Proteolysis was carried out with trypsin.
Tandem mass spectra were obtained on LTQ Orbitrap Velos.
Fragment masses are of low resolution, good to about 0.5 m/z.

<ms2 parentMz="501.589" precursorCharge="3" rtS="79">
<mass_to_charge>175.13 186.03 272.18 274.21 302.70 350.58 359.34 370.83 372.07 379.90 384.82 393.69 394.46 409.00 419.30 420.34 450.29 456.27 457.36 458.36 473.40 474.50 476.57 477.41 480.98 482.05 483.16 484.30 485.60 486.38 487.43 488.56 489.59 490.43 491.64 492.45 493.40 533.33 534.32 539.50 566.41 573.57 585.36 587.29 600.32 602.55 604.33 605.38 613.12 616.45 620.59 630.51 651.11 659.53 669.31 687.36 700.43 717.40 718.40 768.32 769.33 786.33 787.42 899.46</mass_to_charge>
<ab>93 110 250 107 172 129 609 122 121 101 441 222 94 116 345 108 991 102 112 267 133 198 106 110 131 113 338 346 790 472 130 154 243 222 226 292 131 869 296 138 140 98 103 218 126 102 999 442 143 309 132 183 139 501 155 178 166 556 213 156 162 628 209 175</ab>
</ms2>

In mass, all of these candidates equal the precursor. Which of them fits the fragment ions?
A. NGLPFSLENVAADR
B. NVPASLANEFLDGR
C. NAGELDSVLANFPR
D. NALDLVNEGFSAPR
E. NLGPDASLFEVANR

NAGELDSVLANFPR, option C.

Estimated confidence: near certain
Fragment assignments: 175.13 y1; 186.03 b2; 272.18 y2; 302.70 y5^2+; 359.34 y6^2+; 384.82 b8-H2O^2+; 393.69 b8^2+; 409.00 y7^2+; 419.30 y3; 420.34 y3 isotope; 450.29 b9^2+; 485.60 b10^2+; 533.33 y4; 534.32 y4 isotope; 566.41 y10^2+; 587.29 y5-NH3; 600.32 b6; 604.33 y5; 605.38 y5 isotope; 616.45 b12^2+; 659.53 y12^2+; 669.31 b7-H2O; 687.36 b7; 700.43 y6-NH3; 717.40 y6; 718.40 y6 isotope; 768.32 b8-H2O; 786.33 b8; 787.42 b8 isotope; 899.46 b9